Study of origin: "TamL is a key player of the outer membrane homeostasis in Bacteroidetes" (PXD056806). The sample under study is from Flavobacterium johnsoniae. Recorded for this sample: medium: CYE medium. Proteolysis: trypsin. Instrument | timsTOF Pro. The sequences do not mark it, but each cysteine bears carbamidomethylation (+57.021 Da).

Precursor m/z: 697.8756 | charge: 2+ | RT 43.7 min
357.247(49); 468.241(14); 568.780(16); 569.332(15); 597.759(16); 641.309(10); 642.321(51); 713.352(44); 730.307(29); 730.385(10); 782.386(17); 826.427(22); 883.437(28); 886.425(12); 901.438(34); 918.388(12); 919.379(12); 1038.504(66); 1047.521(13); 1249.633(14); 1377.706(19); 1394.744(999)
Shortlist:
  RIPAAMGEPDPLK | fairly high
Formula: C61H103N17O18S; Error: -1.5 ppm; Intensity explained: 77%; Bonds covered: 3 of 12; Protein match: TonB-dependent receptor, plug (Fjoh_0150, A5FNN2); Taxon: Flavobacterium johnsoniae; Observed mass: 1393.737 Da; Order not fixed by the main ion series: R1-A5, M6-E8, P9-D10, P11-K13
Peaks accounted for: y3 at 357.25 | y5 at 569.33 | y8 at 886.43 | b8 at 826.43 | b10 at 1038.50 | parent at 1394.74